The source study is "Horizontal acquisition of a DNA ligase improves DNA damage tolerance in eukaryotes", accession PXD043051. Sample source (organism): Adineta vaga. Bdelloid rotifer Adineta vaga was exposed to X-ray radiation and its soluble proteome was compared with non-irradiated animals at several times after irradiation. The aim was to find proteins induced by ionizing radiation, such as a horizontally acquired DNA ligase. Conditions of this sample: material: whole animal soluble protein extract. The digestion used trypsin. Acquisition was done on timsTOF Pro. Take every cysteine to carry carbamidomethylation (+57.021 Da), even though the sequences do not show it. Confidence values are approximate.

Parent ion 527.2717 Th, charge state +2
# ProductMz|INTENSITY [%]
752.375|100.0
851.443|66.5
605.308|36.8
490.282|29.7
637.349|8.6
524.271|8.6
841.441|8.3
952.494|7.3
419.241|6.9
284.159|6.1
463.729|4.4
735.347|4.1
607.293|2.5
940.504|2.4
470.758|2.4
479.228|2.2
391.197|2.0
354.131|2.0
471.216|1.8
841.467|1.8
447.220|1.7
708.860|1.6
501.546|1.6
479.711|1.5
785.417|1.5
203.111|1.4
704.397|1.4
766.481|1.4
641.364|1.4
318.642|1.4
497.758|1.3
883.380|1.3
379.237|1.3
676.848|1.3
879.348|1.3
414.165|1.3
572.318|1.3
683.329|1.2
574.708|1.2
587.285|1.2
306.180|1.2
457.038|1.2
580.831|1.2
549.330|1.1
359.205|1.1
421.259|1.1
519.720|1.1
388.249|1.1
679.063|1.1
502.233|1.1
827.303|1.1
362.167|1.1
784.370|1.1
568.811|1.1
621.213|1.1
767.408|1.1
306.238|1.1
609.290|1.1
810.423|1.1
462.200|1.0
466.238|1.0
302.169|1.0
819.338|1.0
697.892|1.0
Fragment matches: 419.241 -> y3 | 490.282 -> y4 | 605.308 -> y5 | 752.375 -> y6 | 851.443 -> y7 | 952.494 -> y8 | 302.169 -> b3 | 587.285 -> y5-H2O | 735.347 -> y6-NH3 | 284.159 -> b3-H2O | 362.167 -> internal VFD | 447.220 -> internal FDAL
Putative peptide: TTVFDALMR [0.99]
Elemental formula: C46H76N12O14S
Precursor mass error: -3.4 ppm
Share of listed intensity explained: 73%
Backbone bonds with an ion: 6 of 8
Residues the ladder does not order: L7-R9